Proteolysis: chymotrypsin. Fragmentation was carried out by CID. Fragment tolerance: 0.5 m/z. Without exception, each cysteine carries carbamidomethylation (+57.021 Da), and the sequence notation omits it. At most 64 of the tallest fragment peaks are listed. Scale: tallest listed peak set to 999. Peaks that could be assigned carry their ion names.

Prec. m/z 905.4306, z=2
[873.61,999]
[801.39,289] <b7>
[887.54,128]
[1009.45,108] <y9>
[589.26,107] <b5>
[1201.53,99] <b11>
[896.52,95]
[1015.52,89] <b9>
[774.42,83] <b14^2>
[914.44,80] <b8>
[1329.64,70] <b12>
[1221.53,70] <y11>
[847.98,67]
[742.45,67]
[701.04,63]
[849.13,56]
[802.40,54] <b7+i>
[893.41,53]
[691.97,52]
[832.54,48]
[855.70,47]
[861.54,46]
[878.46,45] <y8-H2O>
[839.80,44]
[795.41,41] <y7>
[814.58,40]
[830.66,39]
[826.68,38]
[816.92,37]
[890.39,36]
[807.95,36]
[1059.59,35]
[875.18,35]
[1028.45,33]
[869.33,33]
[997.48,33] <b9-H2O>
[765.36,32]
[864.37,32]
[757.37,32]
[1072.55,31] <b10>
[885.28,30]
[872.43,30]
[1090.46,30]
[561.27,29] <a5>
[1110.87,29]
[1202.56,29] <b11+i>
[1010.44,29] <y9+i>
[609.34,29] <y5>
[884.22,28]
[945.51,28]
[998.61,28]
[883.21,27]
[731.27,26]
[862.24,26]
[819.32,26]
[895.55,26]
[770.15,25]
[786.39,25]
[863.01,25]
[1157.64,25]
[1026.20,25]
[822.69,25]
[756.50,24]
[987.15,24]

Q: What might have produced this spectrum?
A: [Gln->pyro-Glu]-QRASYPDITGEKAM[Oxidation]ML (confidence 85%); else [Gln->pyro-Glu]-QRASYPDITGEKAMM[Oxidation]L (confidence 10%)

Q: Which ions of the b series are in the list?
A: b5, b7, b8, b9, b10, b11, b12 and b14.

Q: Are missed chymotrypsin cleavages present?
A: Missed sites: 0.

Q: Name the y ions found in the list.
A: y5, y7, y9 and y11.